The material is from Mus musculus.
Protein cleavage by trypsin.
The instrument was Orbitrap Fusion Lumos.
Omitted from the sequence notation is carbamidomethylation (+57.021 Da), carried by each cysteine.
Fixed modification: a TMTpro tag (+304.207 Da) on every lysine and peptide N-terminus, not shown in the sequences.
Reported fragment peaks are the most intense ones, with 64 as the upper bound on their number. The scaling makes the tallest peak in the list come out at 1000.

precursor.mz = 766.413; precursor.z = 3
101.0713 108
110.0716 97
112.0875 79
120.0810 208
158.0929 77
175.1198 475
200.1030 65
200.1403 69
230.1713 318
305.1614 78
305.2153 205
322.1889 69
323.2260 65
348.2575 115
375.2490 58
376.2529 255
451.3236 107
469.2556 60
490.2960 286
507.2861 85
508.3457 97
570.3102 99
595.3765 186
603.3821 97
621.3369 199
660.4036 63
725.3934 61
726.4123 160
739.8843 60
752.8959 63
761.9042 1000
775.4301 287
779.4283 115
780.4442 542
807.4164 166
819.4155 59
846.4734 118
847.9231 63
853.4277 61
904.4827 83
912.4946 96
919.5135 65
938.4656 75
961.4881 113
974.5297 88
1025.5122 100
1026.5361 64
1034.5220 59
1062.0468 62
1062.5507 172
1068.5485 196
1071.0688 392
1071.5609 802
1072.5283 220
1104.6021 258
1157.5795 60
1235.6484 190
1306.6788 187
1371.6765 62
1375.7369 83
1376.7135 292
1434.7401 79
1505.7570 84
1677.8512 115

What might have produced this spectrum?
ANIGDAQAMGQRPITFFR
Posterior probability: 99%
Other possibilities: none

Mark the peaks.
y1 at 175.1198, y2 at 322.1889, y3 at 469.2556, y4 at 570.3102, y6 at 780.4442, y13++ at 761.9042, y14++ at 819.4155, y15++ at 847.9231, y16++ at 904.4827, y17++ at 961.4881, b1 at 376.2529, b2 at 490.2960, b3 at 603.3821, b4 at 660.4036, b5 at 775.4301, b6 at 846.4734, b7 at 974.5297, b17++ at 1062.0468, y1-NH3 at 158.0929, y2-NH3 at 305.1614, y7-NH3 at 919.5135, y9-NH3 at 1104.6021, y10-NH3 at 1235.6484, y11-NH3 at 1306.6788, y12-NH3 at 1434.7401, y13-NH3 at 1505.7570, y13-H2O++ at 752.8959, a1 at 348.2575, int AQ at 200.1030, immonium Q at 101.0713, immonium R-NH3 at 112.0875, immonium F at 120.0810, tag ion at 305.2153
Likely also present: AMNWMSGK/2 at m/z 766.92, with y1 at 451.3236, y2 at 508.3457, y3 at 595.3765, b3 at 621.3369, y4 at 726.4123, b4 at 807.4164, y5 at 912.4946, y6 at 1026.5361, y7 at 1157.5795